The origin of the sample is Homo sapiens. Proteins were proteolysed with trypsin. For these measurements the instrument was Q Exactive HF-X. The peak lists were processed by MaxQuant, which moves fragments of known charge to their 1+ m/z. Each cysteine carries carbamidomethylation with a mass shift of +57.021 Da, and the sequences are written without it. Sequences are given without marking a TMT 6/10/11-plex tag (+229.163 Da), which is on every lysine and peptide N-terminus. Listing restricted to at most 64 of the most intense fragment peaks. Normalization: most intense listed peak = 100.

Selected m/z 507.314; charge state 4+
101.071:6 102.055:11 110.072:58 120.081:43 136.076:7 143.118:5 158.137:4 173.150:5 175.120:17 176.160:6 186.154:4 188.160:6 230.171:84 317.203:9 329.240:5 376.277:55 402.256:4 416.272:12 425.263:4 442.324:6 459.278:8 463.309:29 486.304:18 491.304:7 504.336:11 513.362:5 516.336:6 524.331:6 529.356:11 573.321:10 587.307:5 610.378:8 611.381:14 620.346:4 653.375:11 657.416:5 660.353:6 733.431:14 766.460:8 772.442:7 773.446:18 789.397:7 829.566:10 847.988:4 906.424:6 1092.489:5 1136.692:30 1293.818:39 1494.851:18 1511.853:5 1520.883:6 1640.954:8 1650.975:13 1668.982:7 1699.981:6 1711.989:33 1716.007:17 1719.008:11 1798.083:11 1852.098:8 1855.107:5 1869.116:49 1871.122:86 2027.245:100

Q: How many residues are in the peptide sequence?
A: Residues: 9.

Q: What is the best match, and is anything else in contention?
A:
#1 SKFKDLEDK: high, 99%

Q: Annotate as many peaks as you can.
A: 102.055 = immonium E; 120.081 = immonium F; 230.171 = whole tag; 317.203 = b1; 376.277 = y1; 491.304 = y2; 620.346 = y3; 733.431 = y4; 1293.818 = b5; 1650.975 = b8

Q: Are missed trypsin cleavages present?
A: Missed after K2 and K4; count 2.

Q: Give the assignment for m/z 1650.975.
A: m/z 1650.975 is due to b8, that is, the first 8 residues (SKFKDLED), charge 1+.

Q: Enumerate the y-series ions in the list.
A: y1, y2, y3 and y4.